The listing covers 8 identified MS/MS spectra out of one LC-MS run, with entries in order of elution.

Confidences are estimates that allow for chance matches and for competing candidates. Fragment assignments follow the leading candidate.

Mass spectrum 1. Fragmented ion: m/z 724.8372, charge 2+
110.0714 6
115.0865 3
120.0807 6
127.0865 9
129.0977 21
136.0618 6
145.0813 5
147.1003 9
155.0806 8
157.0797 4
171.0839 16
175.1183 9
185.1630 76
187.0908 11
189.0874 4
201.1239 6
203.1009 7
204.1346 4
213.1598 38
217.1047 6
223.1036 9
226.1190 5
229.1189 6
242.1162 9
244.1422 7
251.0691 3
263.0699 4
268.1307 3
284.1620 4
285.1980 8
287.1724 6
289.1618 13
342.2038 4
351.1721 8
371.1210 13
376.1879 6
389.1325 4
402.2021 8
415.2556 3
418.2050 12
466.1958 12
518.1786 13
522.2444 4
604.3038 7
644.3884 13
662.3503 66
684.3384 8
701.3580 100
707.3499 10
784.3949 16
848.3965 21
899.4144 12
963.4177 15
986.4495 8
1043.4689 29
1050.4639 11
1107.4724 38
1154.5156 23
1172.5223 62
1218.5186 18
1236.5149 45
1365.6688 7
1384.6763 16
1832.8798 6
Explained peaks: 175.1183 y1, 289.1618 y2, 418.2050 y3, 604.3038 y5, 701.3580 y6, 848.3965 y7, 963.4177 y8, 1050.4639 y9, 1107.4724 y10, 1236.5149 y11, 213.1598 b2, 342.2038 b3, 684.3384 y6-NH3, 784.3949 y7-CH4SO, 986.4495 y9-CH4SO, 1043.4689 y10-CH4SO, 1172.5223 y11-CH4SO, 1218.5186 y11-H2O, 185.1630 a2, 201.1239 int VE-CO, 229.1189 int VE, 263.0699 int DM[Oxidation], 284.1620 int PSV, 389.1325 int EGSD
Interpretation: IVEGSDM[Oxidation]PSVENR
How sure: 99%
Bond coverage: 10 of 12

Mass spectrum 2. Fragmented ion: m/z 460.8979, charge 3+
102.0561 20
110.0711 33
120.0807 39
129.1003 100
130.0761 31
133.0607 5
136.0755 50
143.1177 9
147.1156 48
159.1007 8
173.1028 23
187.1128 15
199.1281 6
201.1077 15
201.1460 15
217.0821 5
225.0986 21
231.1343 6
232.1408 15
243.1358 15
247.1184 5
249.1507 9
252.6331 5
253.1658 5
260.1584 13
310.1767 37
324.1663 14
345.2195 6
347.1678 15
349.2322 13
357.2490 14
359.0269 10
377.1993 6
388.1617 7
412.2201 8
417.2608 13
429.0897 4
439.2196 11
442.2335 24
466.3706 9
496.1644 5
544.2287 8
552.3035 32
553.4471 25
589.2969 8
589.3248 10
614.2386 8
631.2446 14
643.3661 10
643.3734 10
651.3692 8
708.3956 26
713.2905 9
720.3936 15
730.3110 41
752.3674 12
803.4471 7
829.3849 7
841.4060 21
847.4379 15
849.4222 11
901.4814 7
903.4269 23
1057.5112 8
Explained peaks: 147.1156 y1, 310.1767 y2, 439.2196 y3, 552.3035 y4, 651.3692 y5, 1057.5112 y8, 324.1663 b3, 730.3110 b6, 829.3849 b7, 713.2905 b6-NH3, 388.1617 int SHY, 102.0561 imm. E, 110.0711 imm. H, 136.0755 imm. Y
Interpretation: VSHYQDVLEYK
How sure: 99%
Bond coverage: 6 of 10

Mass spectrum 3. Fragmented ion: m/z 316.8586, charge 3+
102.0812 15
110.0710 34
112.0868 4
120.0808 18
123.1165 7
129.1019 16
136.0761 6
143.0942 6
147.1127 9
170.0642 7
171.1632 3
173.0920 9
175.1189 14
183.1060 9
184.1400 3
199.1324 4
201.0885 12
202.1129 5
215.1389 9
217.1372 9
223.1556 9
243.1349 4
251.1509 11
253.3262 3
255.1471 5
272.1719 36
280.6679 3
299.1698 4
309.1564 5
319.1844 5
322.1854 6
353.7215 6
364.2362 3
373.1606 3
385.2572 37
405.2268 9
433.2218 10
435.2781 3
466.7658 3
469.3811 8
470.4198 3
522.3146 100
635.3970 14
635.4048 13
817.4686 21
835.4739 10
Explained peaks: 175.1189 y1, 272.1719 y2, 385.2572 y3, 522.3146 y4, 635.3970 y5, 353.7215 y6²⁺, 835.4739 y7, 243.1349 b2, 255.1471 y2-NH3, 817.4686 y7-H2O, 215.1389 a2, 173.0920 int EA-CO, 201.0885 int EA, 223.1556 int LH-CO, 251.1509 int LH, 322.1854 int ALH, 364.2362 int LHL, 110.0710 imm. H, 112.0868 imm. R-NH3
Interpretation: IEALHLPR
How sure: 99%
Bond coverage: 7 of 7

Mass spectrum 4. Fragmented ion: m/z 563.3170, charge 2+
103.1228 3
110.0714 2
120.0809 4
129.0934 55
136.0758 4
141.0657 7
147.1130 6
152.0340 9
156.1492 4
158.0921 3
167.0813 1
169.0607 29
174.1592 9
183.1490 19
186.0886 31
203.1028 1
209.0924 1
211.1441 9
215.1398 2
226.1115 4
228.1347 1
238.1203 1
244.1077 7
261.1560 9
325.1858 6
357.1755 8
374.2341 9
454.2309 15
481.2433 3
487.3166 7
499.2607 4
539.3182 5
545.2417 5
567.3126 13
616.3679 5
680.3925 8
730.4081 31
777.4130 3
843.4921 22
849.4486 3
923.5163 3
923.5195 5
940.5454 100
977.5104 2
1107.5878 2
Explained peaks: 147.1130 y1, 261.1560 y2, 374.2341 y3, 487.3166 y4, 616.3679 y5, 730.4081 y6, 843.4921 y7, 940.5454 y8, 186.0886 b2, 923.5195 y8-NH3, 169.0607 b2-NH3, 158.0921 a2, 183.1490 int PL-CO, 211.1441 int PL, 228.1347 int LN, 325.1858 int PLN, 357.1755 int LNE, 454.2309 int PLNE, 567.3126 int PLNEL, 680.3925 int PLNELL
Interpretation: GQPLNELLNK
How sure: 99%
Bond coverage: 8 of 9

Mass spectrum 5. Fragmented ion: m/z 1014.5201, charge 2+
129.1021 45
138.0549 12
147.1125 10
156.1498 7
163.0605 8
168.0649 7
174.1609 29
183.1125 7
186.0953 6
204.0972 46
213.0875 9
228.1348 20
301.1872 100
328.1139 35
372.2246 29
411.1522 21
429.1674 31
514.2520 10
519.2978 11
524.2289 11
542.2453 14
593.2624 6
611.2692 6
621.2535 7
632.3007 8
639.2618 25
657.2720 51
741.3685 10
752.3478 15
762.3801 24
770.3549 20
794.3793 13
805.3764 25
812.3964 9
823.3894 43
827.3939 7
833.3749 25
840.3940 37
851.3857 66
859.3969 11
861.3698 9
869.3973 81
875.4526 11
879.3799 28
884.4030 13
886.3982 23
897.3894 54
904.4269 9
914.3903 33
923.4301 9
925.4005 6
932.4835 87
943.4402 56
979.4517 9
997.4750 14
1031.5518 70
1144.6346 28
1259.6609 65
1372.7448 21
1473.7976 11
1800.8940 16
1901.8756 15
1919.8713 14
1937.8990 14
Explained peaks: 147.1125 y1, 301.1872 y3, 372.2246 y4, 519.2978 y5, 762.3801 y7, 875.4526 y8, 932.4835 y9, 1031.5518 y10, 1144.6346 y11, 1259.6609 y12, 1372.7448 y13, 1473.7976 y14, 1800.8940 y17, 228.1348 b2, 884.4030 b8, 997.4750 b9, 129.1021 y1-H2O, 639.2618 b6-NH3, 752.3478 b7-NH3, 328.1139 int PDD, 542.2453 int PDDTI, 657.2720 int PDDTID
Interpretation: INPDDTIDIVGLNEFAPGK
How sure: 99%
Bond coverage: 13 of 18

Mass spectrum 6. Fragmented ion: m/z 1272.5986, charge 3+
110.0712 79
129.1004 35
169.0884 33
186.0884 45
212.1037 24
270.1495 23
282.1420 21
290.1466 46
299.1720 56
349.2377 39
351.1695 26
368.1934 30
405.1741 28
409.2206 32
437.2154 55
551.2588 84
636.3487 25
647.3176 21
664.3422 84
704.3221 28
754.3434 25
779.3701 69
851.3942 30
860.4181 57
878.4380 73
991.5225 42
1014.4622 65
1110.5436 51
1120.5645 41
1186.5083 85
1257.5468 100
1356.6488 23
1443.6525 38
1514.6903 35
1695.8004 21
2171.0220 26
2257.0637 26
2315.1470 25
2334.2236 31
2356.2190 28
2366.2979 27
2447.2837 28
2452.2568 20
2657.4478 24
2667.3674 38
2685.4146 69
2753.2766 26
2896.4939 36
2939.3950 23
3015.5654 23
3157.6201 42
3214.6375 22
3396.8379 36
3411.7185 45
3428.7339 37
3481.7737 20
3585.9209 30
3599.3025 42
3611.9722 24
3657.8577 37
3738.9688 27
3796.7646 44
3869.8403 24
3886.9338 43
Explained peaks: 290.1466 y2, 405.1741 y3, 704.3221 y6, 851.3942 y7, 1014.4622 y8, 1186.5083 y10, 1257.5468 y11, 1443.6525 y13, 1514.6903 y14, 2753.2766 y25, 2939.3950 y26, 186.0884 b2, 299.1720 b3, 282.1420 b3-NH3, 368.1934 b4-H2O, 860.4181 b8-NH3, 2171.0220 b19-H2O, 110.0712 imm. H
Interpretation: QGISLTNYWSLTHPSEPNYLASVAGDYFALDDDR
How sure: 90%
Bond coverage: 13 of 33

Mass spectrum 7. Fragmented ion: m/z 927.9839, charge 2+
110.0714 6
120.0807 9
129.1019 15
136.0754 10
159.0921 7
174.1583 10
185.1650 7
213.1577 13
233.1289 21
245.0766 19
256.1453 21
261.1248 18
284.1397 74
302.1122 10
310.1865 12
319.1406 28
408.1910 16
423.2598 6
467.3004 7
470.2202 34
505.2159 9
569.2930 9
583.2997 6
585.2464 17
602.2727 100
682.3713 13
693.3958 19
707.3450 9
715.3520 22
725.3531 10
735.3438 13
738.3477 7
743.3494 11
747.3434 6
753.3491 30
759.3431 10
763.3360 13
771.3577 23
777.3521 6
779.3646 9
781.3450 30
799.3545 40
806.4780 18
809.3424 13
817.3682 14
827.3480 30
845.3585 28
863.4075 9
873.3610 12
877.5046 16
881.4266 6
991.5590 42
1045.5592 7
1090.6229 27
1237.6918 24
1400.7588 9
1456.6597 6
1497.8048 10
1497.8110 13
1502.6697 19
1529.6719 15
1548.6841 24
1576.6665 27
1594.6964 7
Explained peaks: 423.2598 y3, 693.3958 y6, 806.4780 y7, 991.5590 y9, 1090.6229 y10, 1237.6918 y11, 1400.7588 y12, 1497.8110 y13, 245.0766 b2, 129.1019 y1-H2O, 120.0807 imm. F, 136.0754 imm. Y
Interpretation: EDLPYFVNALGNVLYK
How sure: 99%
Bond coverage: 9 of 15

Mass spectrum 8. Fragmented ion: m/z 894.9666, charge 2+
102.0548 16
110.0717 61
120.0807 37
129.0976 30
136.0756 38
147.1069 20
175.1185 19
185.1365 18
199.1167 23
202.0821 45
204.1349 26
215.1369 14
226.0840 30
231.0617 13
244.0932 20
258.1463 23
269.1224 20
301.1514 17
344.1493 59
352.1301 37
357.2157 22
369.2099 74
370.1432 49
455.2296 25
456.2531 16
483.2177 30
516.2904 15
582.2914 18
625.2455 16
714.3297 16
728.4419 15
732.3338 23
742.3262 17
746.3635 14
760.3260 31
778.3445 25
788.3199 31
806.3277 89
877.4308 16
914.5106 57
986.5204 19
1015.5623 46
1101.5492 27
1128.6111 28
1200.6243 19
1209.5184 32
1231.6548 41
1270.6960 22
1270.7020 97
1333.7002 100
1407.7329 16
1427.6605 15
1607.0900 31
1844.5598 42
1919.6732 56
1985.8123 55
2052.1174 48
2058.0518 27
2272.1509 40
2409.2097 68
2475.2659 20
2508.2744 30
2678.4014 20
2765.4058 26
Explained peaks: 175.1185 y1, 516.2904 y4, 728.4419 y6, 914.5106 y8, 1015.5623 y9, 1231.6548 y11, 231.0617 b2, 344.1493 b3, 102.0548 imm. E, 120.0807 imm. F
Interpretation: DDLITCLTGEVIFPPR
How sure: 90%
Bond coverage: 8 of 15
Probable second peptide in the scan: ENSGLVVISGIVHDVSGYITEHPGGETLLQASLGK, charge 4, m/z 894.97; its peaks: 204.1349 y2, 244.0932 b2, 1270.7020 y13, 2058.0518 y20, 2272.1509 y22, 2409.2097 y23, 2508.2744 y24, 2765.4058 y27

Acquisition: Protease used: trypsin.